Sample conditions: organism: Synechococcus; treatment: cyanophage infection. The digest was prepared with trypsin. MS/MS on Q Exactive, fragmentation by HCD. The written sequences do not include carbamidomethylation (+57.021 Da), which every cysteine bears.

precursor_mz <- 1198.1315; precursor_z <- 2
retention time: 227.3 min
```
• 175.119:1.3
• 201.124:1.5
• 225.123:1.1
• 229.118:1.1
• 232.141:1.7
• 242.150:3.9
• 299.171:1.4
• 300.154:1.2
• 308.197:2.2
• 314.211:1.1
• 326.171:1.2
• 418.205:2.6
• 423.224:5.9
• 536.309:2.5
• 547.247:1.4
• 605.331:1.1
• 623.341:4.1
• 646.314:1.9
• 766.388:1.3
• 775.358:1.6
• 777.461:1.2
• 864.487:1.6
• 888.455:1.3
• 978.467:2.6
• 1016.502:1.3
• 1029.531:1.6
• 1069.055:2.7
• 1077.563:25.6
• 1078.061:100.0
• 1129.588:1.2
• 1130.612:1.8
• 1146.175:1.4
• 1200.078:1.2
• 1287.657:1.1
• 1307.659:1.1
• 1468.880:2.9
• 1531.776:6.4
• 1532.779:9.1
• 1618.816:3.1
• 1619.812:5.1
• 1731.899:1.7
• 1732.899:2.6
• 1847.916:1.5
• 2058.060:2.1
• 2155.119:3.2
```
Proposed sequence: LQPPLDLSPFSALQLEVEGEGR (99%)
Precursor mass error: +2.2 ppm; Intensity explained: 43%; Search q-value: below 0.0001
Annotation: 175.119 = y(1); 225.123 = b(2)-NH3; 232.141 = y(2); 242.150 = b(2); 308.197 = int PPL; 326.171 = int PLD; 418.205 = y(4); 423.224 = int PPLD; 536.309 = int PPLDL; 547.247 = y(5); 623.341 = int PPLDLS; 646.314 = y(6); 766.388 = y(14)^2; 775.358 = y(7); 777.461 = b(7); 864.487 = b(8); 1016.502 = y(9); 1069.055 = y(20)-NH3^2; 1077.563 = y(20)^2; 1129.588 = y(10); 1287.657 = y(12); 1531.776 = y(14); 1532.779 = y(14) iso1; 1618.816 = y(15); 1619.812 = y(15) iso1; 1731.899 = y(16); 1732.899 = b(16)-NH3